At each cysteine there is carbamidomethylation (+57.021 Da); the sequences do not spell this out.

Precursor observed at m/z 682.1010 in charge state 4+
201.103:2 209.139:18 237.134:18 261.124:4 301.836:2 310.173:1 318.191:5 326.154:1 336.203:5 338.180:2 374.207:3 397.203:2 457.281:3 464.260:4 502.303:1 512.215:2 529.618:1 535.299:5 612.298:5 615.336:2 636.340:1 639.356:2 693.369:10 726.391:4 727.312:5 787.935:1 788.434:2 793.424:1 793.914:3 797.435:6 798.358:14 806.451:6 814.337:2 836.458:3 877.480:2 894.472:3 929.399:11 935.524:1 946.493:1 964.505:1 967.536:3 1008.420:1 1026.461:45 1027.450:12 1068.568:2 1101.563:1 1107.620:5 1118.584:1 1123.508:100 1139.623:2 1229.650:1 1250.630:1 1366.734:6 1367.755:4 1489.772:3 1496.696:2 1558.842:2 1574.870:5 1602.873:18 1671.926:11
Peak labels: 209.14 a_2, 237.13 b_2, 261.12 PY internal, 310.17 y_2, 318.19 b_3-H2O, 326.15 PPM internal, 336.20 b_3, 338.18 b_7-H2O++, 374.21 PYI internal, 397.20 y_3, 464.26 b_4, 502.30 KPYI internal, 512.22 PPMAD internal, 535.30 b_5, 612.30 y_5, 615.34 b_12++, 636.34 b_6, 693.37 b_7, 727.31 y_6, 788.43 b_8-H2O, 793.42 b_15-NH3++, 798.36 y_7, 806.45 b_8, 877.48 b_9, 929.40 y_8, 946.49 b_10-H2O, 964.51 b_10, 1008.42 y_9-H2O, 1026.46 y_9, 1101.56 b_11, 1123.51 y_10, 1229.65 b_12, 1489.77 b_14, 1496.70 y_13, 1574.87 a_15, 1602.87 b_15
Match: HVVQATGIASHKPYIPPMADSQSYK (prob. 0.99)
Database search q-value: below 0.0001; Residues whose order the peaks leave open: H1-V2, P13-Y14, S21-Q22, Y24-K25

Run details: Sample from Sordaria macrospora. Protein digestion was performed with trypsin.